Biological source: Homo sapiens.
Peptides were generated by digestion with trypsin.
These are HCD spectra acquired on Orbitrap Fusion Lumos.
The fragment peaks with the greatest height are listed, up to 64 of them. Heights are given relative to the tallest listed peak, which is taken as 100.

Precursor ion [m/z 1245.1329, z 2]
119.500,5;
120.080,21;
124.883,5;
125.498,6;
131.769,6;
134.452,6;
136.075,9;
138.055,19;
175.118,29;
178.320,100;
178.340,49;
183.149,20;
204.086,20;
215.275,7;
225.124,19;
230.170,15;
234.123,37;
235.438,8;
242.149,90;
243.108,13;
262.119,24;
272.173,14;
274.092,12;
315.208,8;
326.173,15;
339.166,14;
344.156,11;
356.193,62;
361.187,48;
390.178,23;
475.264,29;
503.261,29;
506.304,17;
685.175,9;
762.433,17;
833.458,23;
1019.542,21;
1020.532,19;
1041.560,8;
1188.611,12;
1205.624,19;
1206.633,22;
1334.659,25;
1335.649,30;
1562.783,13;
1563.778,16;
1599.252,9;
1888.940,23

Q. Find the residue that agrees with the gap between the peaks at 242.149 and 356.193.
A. Observed difference: 114.044. Matching residue: asparagine (N). Residue mass: 114.043.

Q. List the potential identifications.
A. LQNFVPIDLDEWWAQQFLAR
Chance of being right: 0.99
Alternative assignments: -

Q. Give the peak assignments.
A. {"y1": 175.12, "y4": 506.30, "y6": 762.43, "y7": 833.46, "y8": 1019.54, "y9": 1205.62, "y10": 1334.66, "y12": 1562.78, "y19++": 1188.61, "b2": 242.15, "b3": 356.19, "b4": 503.26, "b2-NH3": 225.12, "b3-NH3": 339.17, "a4": 475.26, "int PID": 326.17, "int NFV": 361.19, "int QNF": 390.18, "immonium F": 120.08, "y9 isotope": 1206.63, "y12 isotope": 1563.78}

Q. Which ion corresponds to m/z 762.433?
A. m/z 762.433 represents y6, namely the last 6 residues (QQFLAR), charge 1+.

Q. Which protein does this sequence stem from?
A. MAPK regulated corepressor interacting protein 2 (MCRIP2, Q9BUT9), residues 136 to 155.